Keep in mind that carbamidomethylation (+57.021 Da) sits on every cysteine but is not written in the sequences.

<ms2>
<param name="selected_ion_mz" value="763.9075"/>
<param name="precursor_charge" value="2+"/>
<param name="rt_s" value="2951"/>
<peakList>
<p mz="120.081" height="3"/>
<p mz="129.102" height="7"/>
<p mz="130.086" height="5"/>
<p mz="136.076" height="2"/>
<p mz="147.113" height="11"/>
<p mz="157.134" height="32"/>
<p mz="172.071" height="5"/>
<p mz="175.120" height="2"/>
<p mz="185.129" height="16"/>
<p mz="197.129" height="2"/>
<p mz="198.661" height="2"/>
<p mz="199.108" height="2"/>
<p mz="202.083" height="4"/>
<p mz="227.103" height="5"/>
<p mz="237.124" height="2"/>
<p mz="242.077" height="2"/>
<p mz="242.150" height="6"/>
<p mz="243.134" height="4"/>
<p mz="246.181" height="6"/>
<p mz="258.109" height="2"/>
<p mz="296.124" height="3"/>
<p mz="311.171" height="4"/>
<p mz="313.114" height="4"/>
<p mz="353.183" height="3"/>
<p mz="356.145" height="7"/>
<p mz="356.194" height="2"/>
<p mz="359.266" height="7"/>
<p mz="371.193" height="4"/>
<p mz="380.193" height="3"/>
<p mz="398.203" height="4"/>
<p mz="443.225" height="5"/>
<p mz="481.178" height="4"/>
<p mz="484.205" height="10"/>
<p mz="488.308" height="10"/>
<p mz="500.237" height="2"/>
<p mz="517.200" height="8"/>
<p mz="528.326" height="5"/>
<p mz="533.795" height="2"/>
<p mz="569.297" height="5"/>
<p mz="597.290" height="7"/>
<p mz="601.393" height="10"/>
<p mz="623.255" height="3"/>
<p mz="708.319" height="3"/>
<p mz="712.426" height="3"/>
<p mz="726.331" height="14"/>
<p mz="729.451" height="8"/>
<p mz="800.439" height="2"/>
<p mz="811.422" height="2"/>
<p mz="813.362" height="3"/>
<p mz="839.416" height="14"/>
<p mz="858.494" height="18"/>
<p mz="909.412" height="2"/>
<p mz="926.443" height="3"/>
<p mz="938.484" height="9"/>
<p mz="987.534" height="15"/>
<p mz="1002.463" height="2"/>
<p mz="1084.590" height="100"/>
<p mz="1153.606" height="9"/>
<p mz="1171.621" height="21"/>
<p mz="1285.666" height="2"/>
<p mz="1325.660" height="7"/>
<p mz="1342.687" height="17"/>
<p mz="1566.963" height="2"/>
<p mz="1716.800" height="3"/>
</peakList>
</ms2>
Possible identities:
- ALGNSPEEQLELVK (near certain)
Mods: none
Chemical formula: C66H111N17O24
Precursor error: +1.1 ppm
Explained intensity: 79%
Bond coverage: 12 of 13
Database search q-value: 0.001
Neutral mass: 1525.800 Da
Stretches of unproven order: A1-L2
Marked peaks: y9 at 1084.590, a2 at 157.134, y10 at 1171.621, y7 at 858.494, y12 at 1342.687, b2 at 185.129, y8 at 987.534, internal-PEEQLE at 726.331, y1 at 147.113, internal-PEEQ at 484.205, y5 at 601.393, y4 at 488.308, y10-H2O at 1153.606, y6 at 729.451, internal-PEEQL at 597.290, internal-PEE at 356.145, y1-H2O at 129.102, y3 at 359.266, y12-NH3 at 1325.660, y2 at 246.181, b3 at 242.150, internal-GN at 172.071, y1-NH3 at 130.086, internal-PE at 227.103, b5 at 443.225, internal-LE at 243.134, internal-EQL at 371.193, internal-NS at 202.083, internal-EQL-H2O at 353.183, y6-NH3 at 712.426, y11 at 1285.666, internal-EEQL at 500.237, internal-EQ at 258.109, y9-H2O 2+ at 533.795, b4 at 356.194, internal-PE-CO at 199.108

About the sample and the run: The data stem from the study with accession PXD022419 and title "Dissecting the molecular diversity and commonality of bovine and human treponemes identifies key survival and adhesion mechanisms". Sample conditions: organism: Treponema phagedenis; material: cell pellet. Protease for the digest: trypsin. Which instrument? Q Exactive.